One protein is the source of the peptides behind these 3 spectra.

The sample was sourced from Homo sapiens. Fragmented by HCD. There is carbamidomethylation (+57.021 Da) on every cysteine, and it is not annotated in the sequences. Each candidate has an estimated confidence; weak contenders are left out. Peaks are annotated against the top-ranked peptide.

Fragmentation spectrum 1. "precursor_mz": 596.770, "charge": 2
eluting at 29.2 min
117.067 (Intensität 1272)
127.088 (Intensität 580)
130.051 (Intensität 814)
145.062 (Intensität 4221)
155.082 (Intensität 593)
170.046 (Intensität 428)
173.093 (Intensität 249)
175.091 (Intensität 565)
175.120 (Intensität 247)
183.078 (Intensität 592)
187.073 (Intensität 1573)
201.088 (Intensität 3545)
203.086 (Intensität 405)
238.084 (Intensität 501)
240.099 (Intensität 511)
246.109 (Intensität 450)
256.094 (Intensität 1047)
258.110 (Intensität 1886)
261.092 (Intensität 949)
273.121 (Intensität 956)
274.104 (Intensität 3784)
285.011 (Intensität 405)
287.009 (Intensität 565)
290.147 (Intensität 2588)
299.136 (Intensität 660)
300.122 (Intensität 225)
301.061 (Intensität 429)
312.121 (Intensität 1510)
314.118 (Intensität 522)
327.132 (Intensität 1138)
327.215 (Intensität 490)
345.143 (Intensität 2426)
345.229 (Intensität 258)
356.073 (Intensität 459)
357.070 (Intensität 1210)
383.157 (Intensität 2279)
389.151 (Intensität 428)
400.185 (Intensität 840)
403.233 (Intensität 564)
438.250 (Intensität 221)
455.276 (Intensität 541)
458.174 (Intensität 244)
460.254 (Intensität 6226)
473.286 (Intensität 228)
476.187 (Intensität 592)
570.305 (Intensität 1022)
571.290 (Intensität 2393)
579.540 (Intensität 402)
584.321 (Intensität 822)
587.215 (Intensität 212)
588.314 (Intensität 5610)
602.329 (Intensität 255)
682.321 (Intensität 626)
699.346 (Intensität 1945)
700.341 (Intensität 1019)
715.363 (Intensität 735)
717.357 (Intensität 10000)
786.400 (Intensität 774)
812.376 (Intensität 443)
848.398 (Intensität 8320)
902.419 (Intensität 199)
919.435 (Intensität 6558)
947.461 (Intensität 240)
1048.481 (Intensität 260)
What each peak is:
290.147	y2 +RD
403.233	y3 +L
460.254	y4 +G
588.314	y5 +Q
717.357	y6 +E
848.398	y7 +M
919.435	y8 +A
1048.481	y9 +E
145.062	b2 +SG
274.104	b3 +E
345.143	b4 +A
476.187	b5 +M
273.121	y2-NH3
570.305	y5-H2O
571.290	y5-NH3
699.346	y6-H2O
256.094	b3-H2O
327.132	b4-H2O
458.174	b5-H2O
587.215	b6-H2O
117.067	a2
246.109	a3
173.093	int(EA-CO)
175.091	int(AM-CO)
183.078	int(EA-H2O)
187.073	int(GE)
201.088	int(EA)
203.086	int(AM)
240.099	int(EQ-H2O)
258.110	int(EQ)
261.092	int(ME)
327.215	int(GLR)
389.151	int(MEQ)
455.276	int(QGLR)
Peptide candidates: {"SGEAMEQGLRD": "firm"}

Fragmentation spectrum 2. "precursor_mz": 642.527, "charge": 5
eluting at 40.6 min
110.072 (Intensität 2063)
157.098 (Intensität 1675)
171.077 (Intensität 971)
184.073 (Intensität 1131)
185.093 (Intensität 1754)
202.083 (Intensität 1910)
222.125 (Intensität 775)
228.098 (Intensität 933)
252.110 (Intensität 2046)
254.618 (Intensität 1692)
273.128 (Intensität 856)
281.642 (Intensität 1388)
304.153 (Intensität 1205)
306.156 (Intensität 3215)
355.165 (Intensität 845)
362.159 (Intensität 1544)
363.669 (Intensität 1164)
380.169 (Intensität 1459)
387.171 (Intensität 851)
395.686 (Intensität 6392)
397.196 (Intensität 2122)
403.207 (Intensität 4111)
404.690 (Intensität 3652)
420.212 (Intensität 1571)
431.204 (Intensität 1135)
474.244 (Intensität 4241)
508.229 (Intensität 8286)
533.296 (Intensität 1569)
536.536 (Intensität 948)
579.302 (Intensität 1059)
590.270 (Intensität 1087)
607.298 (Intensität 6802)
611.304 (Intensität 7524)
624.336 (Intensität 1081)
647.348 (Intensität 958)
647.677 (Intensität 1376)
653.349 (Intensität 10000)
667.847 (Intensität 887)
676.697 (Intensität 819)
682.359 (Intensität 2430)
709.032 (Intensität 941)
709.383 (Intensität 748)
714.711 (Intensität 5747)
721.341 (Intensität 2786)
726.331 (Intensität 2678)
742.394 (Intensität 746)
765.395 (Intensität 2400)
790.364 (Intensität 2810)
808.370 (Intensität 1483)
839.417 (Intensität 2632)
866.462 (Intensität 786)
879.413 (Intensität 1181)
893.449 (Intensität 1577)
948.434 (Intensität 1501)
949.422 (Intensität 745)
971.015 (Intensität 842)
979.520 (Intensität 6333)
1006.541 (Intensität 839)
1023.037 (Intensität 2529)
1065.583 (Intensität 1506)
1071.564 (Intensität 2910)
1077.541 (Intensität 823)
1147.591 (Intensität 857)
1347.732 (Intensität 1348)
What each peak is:
403.207	y4
474.244	y5 +A
611.304	y6 +H
306.156	y6 2+
726.331	y7 +D
363.669	y7 2+
839.417	y8 +L
420.212	y8 2+
1065.583	y10 +LI
533.296	y10 2+
667.847	y13 2+ +PGD
979.520	y18 2+
653.349	y18 3+
1023.037	y19 2+ +S
682.359	y19 3+
1071.564	y20 2+ +P
714.711	y20 3+
252.110	b2 +HN
380.169	b3 +Q
508.229	b4 +Q
254.618	b4 2+
607.298	b5 +V
304.153	b5 2+
721.341	b6 +N
808.370	b7 +S
404.690	b7 2+
879.413	b8 +A
971.015	y18-NH3 2+
362.159	b3-H2O
590.270	b5-NH3
790.364	b7-H2O
395.686	b7-H2O 2+
431.204	b8-H2O 2+
948.434	b9-H2O
949.422	b9-NH3
579.302	a5
157.098	int(PS-CO)
184.073	int(NS-H2O)
185.093	int(PS)
202.083	int(NS)
355.165	int(PEQ)
110.072	immonium H
Peptide candidates: {"HNQQVNSASTPSPEQLRPGDLILDHAGGNR": "firm"}

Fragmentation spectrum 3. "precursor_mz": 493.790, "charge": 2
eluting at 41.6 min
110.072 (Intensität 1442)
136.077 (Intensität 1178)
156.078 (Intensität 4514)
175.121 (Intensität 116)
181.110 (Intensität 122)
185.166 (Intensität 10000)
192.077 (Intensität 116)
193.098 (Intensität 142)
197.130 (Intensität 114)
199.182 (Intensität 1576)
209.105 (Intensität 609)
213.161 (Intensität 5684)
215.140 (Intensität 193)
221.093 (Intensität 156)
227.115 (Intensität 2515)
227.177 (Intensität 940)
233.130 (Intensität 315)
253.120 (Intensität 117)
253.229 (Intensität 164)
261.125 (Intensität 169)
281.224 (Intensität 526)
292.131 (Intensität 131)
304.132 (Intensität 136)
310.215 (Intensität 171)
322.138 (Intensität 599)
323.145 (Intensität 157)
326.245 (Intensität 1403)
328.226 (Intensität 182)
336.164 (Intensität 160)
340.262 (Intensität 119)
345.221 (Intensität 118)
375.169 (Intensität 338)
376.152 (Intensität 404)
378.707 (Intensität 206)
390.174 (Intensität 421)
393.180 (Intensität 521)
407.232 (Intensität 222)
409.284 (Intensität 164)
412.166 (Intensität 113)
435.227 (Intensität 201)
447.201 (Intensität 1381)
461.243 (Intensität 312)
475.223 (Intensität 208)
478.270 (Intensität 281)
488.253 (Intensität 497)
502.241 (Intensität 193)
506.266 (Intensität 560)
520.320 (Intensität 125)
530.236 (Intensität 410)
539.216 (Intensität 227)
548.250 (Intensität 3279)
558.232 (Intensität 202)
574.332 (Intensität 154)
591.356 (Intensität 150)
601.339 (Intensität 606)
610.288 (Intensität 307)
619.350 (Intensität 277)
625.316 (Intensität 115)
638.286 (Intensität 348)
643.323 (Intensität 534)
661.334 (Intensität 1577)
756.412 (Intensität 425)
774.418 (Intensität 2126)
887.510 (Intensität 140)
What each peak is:
156.078	y1 +H
227.115	y2 +A
447.201	y4 +GY
548.250	y5 +T
661.334	y6 +L
774.418	y7 +L
887.510	y8 +I
213.161	b2 +VI
326.245	b3 +L
209.105	y2-H2O
530.236	y5-H2O
643.323	y6-H2O
756.412	y7-H2O
378.707	y7-H2O 2+
185.166	a2
193.098	int(GY-CO)
197.130	int(LT-H2O)
199.182	int(IL-CO)
215.140	int(LT)
221.093	int(GY)
227.177	int(IL)
292.131	int(GYA)
310.215	int(LLT-H2O)
328.226	int(LLT)
340.262	int(ILL)
393.180	int(TGYA)
435.227	int(LTGY)
110.072	immonium H
136.077	immonium Y
Peptide candidates: {"VILLTGYAH": "firm"}

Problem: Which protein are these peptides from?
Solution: Uracil phosphoribosyltransferase homolog (UPRT, Q96BW1).

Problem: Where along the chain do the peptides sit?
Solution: HNQQVNSASTPSPEQLRPGDLILDHAGGNR (14-43), VILLTGYAH (49-57), SGEAMEQGLRD (187-197).

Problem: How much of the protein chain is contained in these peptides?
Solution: They cover 50 of 309 residues (16%).